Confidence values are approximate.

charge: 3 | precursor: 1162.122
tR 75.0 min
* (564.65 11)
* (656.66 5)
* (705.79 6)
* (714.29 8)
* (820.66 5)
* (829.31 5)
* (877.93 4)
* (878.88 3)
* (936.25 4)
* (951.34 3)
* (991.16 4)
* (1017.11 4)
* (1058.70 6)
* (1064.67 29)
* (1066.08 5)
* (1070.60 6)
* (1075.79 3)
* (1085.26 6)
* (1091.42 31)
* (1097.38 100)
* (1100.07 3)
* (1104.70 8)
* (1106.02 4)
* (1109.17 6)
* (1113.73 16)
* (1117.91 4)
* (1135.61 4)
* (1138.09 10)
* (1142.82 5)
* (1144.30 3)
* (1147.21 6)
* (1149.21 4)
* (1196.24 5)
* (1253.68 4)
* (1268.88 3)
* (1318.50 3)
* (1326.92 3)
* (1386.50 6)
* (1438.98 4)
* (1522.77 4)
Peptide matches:
* [TMT6plex]-DS[Phospho]GS[Phospho]DEDFLMEDDDDS[Phospho]DYGSSK[TMT6plex]K[TMT6plex] - long shot
* [TMT6plex]-DS[Phospho]GS[Phospho]DEDFLMEDDDDSDYGS[Phospho]SK[TMT6plex]K[TMT6plex] - long shot
* [TMT6plex]-DS[Phospho]GS[Phospho]DEDFLMEDDDDSDYGSS[Phospho]K[TMT6plex]K[TMT6plex] - long shot
These differ only in where the modification sits.
Source protein: Nuclear ubiquitous casein and cyclin-dependent kinase substrate 1 (NUCKS1, Q9H1E3)
Taxon: Homo sapiens
Peak annotations, taking the likeliest candidate: y(6)²⁺ 564.65 | y(8)-H3PO4²⁺ 656.66 | y(3) 820.66 | y(11)²⁺ 877.93 | b(8)-H3PO4 1144.30

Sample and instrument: The sample analysed here came from Homo sapiens. Recorded for this sample: strain: HEK293T; material: cells; extract: phosphopeptide enrichment (Fe-NTA); fraction: 2. Protease: trypsin. The instrument was Orbitrap Fusion Lumos, and the fragmentation method was CID. MS2 resolution: low (0.5 m/z tolerance).